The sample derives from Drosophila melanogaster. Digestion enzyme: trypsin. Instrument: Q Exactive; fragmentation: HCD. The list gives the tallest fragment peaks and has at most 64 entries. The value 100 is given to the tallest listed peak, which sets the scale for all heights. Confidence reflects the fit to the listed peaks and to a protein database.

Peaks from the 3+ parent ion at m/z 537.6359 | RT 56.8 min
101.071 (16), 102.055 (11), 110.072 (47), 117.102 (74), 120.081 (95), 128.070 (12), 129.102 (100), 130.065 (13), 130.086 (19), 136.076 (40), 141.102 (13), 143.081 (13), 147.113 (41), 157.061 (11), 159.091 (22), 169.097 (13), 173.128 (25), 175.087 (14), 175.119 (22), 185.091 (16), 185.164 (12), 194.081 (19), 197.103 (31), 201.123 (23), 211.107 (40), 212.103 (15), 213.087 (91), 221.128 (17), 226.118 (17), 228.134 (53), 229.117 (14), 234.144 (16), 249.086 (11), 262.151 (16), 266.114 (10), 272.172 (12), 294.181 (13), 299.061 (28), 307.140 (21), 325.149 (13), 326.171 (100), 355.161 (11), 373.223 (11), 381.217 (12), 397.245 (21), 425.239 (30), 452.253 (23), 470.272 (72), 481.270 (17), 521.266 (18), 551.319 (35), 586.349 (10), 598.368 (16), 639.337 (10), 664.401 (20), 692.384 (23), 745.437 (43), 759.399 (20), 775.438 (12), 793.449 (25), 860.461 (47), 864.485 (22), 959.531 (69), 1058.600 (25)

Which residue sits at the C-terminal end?
It is arginine (R).

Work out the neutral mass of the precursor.
1609.886 Da, the result of (m/z minus 1.00728) times 3.

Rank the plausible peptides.
VQPDLVVDFKPTPR
Chance of being right: 99%

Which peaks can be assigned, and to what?
int(PDL) at 326.171, Imm-F at 120.081, y(4) at 470.272, y(8) at 959.531, b(2) at 228.134, y(7) at 860.461, y(6) at 745.437, b(2)-NH3 at 211.107, int(PDLV) at 425.239, y(9) at 1058.600, y(12)(2+) at 692.384, y(1) at 175.119, Imm-Q at 101.071, y(5) at 598.368, y(2) at 272.172, y(3) at 373.223, y(10)(2+) at 586.349, int(PDLVVD) at 639.337

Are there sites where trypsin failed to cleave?
It has none.

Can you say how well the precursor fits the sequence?
Compared with the calculated m/z (537.6349), the error amounts to +1.9 ppm.

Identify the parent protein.
Zinc-finger protein at 72D, isoform B (Zn72D, Q86BI3), residues 398 to 411.

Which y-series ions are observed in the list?
y1, y2, y3, y4, y5, y6, y7, y8, y9, y10 and y12.